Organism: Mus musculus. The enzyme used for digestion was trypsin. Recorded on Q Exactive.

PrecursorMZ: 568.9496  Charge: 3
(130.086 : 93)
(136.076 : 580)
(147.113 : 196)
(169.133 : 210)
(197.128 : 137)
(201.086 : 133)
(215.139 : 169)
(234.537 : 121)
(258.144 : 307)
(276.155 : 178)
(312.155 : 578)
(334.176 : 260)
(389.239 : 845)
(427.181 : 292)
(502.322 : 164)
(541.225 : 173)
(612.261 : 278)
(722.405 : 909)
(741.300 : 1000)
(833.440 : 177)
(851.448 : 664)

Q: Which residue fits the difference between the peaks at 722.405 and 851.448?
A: Observed difference: 129.043. Matching residue: glutamate (E). Residue mass: 129.043.

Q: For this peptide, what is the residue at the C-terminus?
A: Lysine, written K.

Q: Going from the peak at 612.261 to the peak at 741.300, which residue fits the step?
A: A difference of 129.039 is observed; it matches glutamate (E), residue mass 129.043.

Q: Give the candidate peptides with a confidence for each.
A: {"PVDDGGAEIEGYILEK": "99%"}

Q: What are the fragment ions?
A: y1 147.113, y2 276.155, y3 389.239, y4 502.322, y6 722.405, y7 851.448, b2 197.128, b3 312.155, b4 427.181, b6 541.225, b7 612.261, b8 741.300, y1-NH3 130.086, y2-H2O 258.144, y7-H2O 833.440, a2 169.133, internal AE 201.086, internal GYI 334.176, imm. Y 136.076

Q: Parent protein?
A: Titin (Ttn, A2ASS6), residues 26714 to 26729.

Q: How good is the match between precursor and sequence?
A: +0.9 ppm, based on a calculated m/z of 568.9491.